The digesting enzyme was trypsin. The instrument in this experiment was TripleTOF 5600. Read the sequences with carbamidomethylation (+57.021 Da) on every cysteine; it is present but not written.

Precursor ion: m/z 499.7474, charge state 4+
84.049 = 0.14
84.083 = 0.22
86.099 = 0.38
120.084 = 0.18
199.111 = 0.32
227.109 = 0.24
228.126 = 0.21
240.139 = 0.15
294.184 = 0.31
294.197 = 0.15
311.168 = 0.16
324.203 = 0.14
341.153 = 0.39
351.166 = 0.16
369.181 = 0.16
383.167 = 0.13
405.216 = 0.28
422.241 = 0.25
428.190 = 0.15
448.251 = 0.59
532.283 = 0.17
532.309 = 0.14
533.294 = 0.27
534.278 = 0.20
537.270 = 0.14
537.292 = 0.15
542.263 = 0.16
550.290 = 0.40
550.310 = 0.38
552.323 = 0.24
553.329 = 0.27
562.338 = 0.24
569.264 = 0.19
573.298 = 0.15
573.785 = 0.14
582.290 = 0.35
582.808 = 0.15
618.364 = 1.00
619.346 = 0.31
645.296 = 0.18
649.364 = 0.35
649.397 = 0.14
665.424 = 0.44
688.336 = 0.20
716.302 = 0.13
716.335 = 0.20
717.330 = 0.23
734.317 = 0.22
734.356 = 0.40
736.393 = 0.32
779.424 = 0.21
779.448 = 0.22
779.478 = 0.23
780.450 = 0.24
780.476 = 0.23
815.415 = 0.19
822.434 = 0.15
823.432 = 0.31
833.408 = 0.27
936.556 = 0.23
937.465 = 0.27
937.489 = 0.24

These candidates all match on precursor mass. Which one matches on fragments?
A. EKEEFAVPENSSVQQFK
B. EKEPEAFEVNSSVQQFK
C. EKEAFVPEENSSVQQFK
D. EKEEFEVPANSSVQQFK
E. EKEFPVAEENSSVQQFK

The answer is A. The b and y ions that match come to 9 for A, 7 for B, 7 for C, 7 for D and 7 for E.

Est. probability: 99%
Identified fragments:
240.14 b2-H2O
294.18 y2
369.18 b3-H2O
405.22 y3-NH3
422.24 y3
550.29 y4
573.79 y10-NH3²⁺
582.29 y10²⁺
645.30 b5-H2O
649.36 y5
716.34 b6-H2O
736.39 y6
823.43 y7
833.41 b7
937.47 y8